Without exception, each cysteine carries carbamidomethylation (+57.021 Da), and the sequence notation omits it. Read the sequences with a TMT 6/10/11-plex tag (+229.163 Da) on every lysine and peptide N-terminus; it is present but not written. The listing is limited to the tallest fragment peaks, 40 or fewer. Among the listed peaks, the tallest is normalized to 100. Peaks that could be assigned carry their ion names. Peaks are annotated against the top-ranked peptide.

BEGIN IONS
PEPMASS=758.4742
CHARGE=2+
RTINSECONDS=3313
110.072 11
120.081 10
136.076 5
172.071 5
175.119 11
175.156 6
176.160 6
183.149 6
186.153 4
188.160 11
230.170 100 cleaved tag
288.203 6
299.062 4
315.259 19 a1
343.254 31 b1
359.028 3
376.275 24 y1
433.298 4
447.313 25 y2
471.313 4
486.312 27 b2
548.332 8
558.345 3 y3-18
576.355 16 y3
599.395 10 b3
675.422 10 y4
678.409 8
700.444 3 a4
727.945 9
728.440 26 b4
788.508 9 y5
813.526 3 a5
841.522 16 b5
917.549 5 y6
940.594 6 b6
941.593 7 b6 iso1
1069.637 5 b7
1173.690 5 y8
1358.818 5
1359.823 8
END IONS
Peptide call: IE(me)LELVEAK
Conf.: 90%
Elemental formula: C64[13C]8H124N12[15N]2O20
Mass error: +0.9 ppm
Bond coverage: 8 of 8
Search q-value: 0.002
Species: Mus musculus
Order not shown by the fragments: none

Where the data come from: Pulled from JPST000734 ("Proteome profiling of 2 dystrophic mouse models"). Organism: Mus musculus. Recorded for this sample: strain: C57BL/6 background; material: tibialis anterior muscle; health: mixed: healthy and Duchenne muscular dystrophy models; multiplexed genotypes: wild type, mdx, mdx52 (3 mice each); fraction: IEF fraction 55. Proteins were digested with trypsin. MS/MS on Q Exactive, fragmentation by HCD.